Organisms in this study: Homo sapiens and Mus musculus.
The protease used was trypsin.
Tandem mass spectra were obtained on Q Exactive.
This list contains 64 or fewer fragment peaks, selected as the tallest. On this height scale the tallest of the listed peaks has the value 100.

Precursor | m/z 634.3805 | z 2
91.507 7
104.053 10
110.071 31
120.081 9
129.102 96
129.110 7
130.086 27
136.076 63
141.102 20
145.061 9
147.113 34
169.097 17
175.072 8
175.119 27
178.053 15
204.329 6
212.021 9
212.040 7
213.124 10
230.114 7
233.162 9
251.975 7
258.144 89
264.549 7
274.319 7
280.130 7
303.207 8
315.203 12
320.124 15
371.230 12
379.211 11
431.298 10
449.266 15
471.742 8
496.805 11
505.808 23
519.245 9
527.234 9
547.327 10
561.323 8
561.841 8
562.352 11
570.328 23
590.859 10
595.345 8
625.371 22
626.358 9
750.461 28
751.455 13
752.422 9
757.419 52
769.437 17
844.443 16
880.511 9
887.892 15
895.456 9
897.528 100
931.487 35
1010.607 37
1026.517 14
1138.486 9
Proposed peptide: SGLIFYRKGVK
Confidence: 99%
Other possibilities: none in contention
Calculated mass: 1266.7448 Da
Source protein: Serine hydroxymethyltransferase, mitochondrial (SHMT2, P34897)
Protein's organism: Homo sapiens
Stretches of unproven order: Y6-R7, G9-V10
Identified fragments:
91.507 7 ?
104.053 10 ?
110.071 31 ?
120.081 9 immonium F
129.102 96 y1-H2O
129.110 7 ?
130.086 27 y1-NH3
136.076 63 immonium Y
141.102 20 ?
145.061 9 b2
147.113 34 y1
169.097 17 ?
175.072 8 ?
175.119 27 ?
178.053 15 ?
204.329 6 ?
212.021 9 ?
212.040 7 ?
213.124 10 ?
230.114 7 ?
233.162 9 ?
251.975 7 ?
258.144 89 b3
264.549 7 ?
274.319 7 ?
280.130 7 ?
303.207 8 y3
315.203 12 ?
320.124 15 ?
371.230 12 b4
379.211 11 ?
431.298 10 y4
449.266 15 y7^2
471.742 8 ?
496.805 11 ?
505.808 23 y8^2
519.245 9 ?
527.234 9 ?
547.327 10 ?
561.323 8 b10^2
561.841 8 ?
562.352 11 y9^2
570.328 23 ?
590.859 10 y10^2
595.345 8 ?
625.371 22 p-H2O^2
626.358 9 ?
750.461 28 y6
751.455 13 ?
752.422 9 ?
757.419 52 ?
769.437 17 ?
844.443 16 ?
880.511 9 y7-NH3
887.892 15 ?
895.456 9 ?
897.528 100 y7
931.487 35 ?
1010.607 37 y8
1026.517 14 ?
1138.486 9 ?